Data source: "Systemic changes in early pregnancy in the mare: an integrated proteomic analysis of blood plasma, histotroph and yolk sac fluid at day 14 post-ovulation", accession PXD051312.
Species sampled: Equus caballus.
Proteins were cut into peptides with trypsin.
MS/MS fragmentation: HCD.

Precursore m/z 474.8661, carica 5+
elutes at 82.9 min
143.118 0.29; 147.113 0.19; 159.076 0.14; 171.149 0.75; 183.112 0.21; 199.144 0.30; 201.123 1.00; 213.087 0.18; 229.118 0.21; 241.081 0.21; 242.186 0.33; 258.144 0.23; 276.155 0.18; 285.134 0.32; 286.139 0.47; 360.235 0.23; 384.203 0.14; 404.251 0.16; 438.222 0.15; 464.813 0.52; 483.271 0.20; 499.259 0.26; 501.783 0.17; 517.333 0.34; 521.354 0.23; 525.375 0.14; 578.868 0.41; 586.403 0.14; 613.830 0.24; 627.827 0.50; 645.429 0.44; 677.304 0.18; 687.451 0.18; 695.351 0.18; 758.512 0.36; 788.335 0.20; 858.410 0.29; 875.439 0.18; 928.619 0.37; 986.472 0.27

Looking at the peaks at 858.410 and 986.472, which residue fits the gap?
Taking the difference yields 128.062, in agreement with glutamine (Q), residue mass 128.059.

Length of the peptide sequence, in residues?
Its length is 20 residues.

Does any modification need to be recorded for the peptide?
None to report.

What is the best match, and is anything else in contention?
VVFHPDYQEVDIGLIKLKEK, probability 0.99

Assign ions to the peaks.
y1: 147.113
a2: 171.149
b2: 199.144
internal EV-CO: 201.123
internal PD: 213.087
internal EV: 229.118
internal IK: 242.186
y2-H2O: 258.144
y2: 276.155
internal FH: 285.134
internal DIG: 286.139
internal VFH: 384.203
y3: 404.251
y8^2: 464.813
b4: 483.271
y4: 517.333
y9^2: 521.354
y10^2: 578.868
y5: 645.429
b6: 695.351
y6: 758.512
b7: 858.410
y8: 928.619
b8: 986.472

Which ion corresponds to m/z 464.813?
The signal at m/z 464.813 is annotated y8^2: the last 8 residues (GLIKLKEK), charge 2+.

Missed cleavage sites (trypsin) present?
Total missed: 2 (after K16 and K18).